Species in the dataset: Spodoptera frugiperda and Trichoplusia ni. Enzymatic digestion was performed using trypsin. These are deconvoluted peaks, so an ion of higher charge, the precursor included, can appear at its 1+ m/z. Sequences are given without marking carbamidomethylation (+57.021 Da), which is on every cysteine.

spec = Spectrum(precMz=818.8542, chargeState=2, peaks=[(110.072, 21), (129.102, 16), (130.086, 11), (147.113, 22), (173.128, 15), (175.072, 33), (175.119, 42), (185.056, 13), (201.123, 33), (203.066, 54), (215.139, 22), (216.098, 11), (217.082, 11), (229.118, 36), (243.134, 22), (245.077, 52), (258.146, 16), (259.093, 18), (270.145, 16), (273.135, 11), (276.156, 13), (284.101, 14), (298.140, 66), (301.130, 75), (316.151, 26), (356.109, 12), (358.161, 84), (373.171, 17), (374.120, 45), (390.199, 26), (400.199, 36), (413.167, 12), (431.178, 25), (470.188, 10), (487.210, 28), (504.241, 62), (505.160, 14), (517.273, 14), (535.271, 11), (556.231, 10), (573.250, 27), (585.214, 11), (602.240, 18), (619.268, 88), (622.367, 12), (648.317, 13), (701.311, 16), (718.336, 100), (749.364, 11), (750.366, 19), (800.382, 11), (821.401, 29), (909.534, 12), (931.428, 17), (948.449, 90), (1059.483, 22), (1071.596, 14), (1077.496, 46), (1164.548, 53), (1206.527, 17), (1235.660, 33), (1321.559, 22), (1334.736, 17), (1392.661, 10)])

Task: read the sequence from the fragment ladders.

Precursor m/z 818.8542, charge 2+, neutral mass 1635.694 Da.

y ladder, starting at 19.018 for water plus a proton, read from the C-terminus:
y1 147.113: +128.095 = K
y2 276.156: +129.043 = E
y3 390.199: +114.043 = N
y4 504.241: +114.042 = N
y5 619.268: +115.027 = D
y6 718.336: +99.068 = V
y8 948.449: +230.113 = possibly M + V
y9 1077.496: +129.047 = E
y10 1206.527: +129.031 = E
y11 1321.559: +115.032 = D
Delta (MH+ - last y): 315.14 = an unread stretch

The b ladder begins at 1.007 (a proton) and is read from the N-terminus:
b2 203.066: +202.059 = possibly A + M, or D + S
b3 316.151: +113.085 = L/I
b4 431.178: +115.027 = D

Sequence with mass gaps: [202.059]LDEE[230.113]VDNNEK. L stands for leucine or isoleucine, which have the same mass.

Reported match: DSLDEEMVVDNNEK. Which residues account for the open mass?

202.059 = DS (calculated 202.059)
230.113 = MV (calculated 230.109)
Its calculated mass is 1635.693 Da, and the precursor gives 1635.694.

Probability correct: 99%
Marked peaks: y1-H2O 129.102, y1-NH3 130.086, y1 147.113, internal-SL-CO 173.128, a2 175.072, b2-H2O 185.056, internal-SL 201.123, b2 203.066, internal-DE-CO 217.082, internal-LD 229.118, internal-DE 245.077, y2-H2O 258.146, internal-EE 259.093, y2 276.156, b3-H2O 298.140, b3 316.151, internal-DEE-H2O 356.109, internal-LDE 358.161, y3-NH3 373.171, internal-DEE 374.120, y3 390.199, y7-H2O(2+) 400.199, b4-H2O 413.167, b4 431.178, y4-NH3 487.210, y4 504.241, internal-DEEM 505.160, y5-NH3 602.240, y5 619.268, y6-NH3 701.311, y6 718.336, y7-NH3 800.382, y8-NH3 931.428, y8 948.449, y9-H2O 1059.483, y9 1077.496, y10 1206.527, y11 1321.559